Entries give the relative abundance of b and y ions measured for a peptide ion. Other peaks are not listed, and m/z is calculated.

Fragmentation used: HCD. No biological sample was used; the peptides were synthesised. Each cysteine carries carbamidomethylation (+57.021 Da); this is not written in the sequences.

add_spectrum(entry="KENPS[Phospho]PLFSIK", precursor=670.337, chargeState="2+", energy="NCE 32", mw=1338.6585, mass=[147.113, 258.145, 260.197, 347.229, 372.188, 469.241, 484.746, 494.297, 541.768, 607.381, 636.239, 704.434, 846.376, 968.485, 993.444, 1080.476, 1082.528, 1193.560, 1211.571], relInt=[63, 17, 26, 60, 65, 2, 13, 37, 3, 3, 3, 100, 26, 45, 14, 9, 13, 9, 10], annotation=["y1+", "b2+", "y2+", "y3+", "b3+", "b4+", "y8++", "y4+", "y9++", "y5+", "b5+", "y6+", "b7+", "y8+", "b8+", "b9+", "y9+", "b10+", "y10+"])

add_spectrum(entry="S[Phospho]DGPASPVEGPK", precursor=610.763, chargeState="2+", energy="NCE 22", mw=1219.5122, mass=[244.166, 283.033, 301.187, 340.054, 430.230, 441.240, 469.751, 508.144, 595.176, 626.351, 713.383, 784.420, 881.473, 938.494], relInt=[1, 4, 7, 5, 3, 100, 19, 3, 1, 42, 32, 5, 24, 3], annotation=["y2+", "b2+", "y3+", "b3+", "y4+", "y9++", "y10++", "b5+", "b6+", "y6+", "y7+", "y8+", "y9+", "y10+"])

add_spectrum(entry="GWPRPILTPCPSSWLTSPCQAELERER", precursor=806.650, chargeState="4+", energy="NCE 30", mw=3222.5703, mass=[175.119, 244.108, 460.263, 461.269, 497.262, 509.795, 589.811, 638.337, 644.309, 682.662, 687.825, 707.399, 736.005, 738.349, 768.356, 794.891, 820.483, 887.931, 921.531, 931.447, 974.963, 994.164, 1023.489, 1103.504, 1152.031, 1178.614], relInt=[7, 11, 2, 6, 4, 1, 6, 1, 7, 9, 8, 4, 2, 36, 10, 30, 13, 24, 43, 22, 14, 11, 100, 9, 17, 13], annotation=["y1+", "b2+", "y3+", "b8++", "b4+", "b9++", "b10++", "b11++", "y10++", "y17+++", "y11++", "b6+", "y18+++", "y12++", "y19+++", "y13++", "b7+", "y14++", "b8+", "y15++", "y16++", "y25+++", "y17++", "y18++", "y19++", "b10+"])

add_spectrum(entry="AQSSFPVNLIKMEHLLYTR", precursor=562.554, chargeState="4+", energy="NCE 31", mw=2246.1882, mass=[175.119, 200.103, 276.167, 287.135, 311.171, 401.732, 439.230, 510.954, 521.235, 531.774, 543.976, 552.314, 576.327, 595.821, 625.350, 652.363, 654.361, 665.398, 683.371, 708.905, 765.927, 802.457, 815.461, 863.987, 931.500, 937.521, 1062.540, 1190.635, 1303.719], relInt=[5, 56, 4, 6, 17, 9, 18, 4, 1, 11, 4, 34, 100, 21, 28, 23, 1, 19, 7, 11, 61, 13, 25, 96, 10, 8, 17, 15, 5], annotation=["y1+", "b2+", "y2+", "b3+", "y7+++", "y6++", "y3+", "y12+++", "b5+", "y8++", "y13+++", "y4+", "y14+++", "y9++", "y15+++", "y10++", "y16+++", "y5+", "y17+++", "y11++", "y12++", "y6+", "y13++", "y14++", "y7+", "y15++", "y8+", "y9+", "y10+"])

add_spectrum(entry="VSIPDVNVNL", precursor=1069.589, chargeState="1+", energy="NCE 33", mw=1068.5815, mass=[187.108, 246.145, 300.192, 345.213, 397.245, 459.256, 512.271, 611.340, 725.383, 770.404, 824.451, 883.488], relInt=[10, 29, 7, 8, 5, 9, 9, 12, 26, 100, 19, 16], annotation=["b2+", "y2+", "b3+", "y3+", "b4+", "y4+", "b5+", "b6+", "b7+", "y7+", "b8+", "y8+"])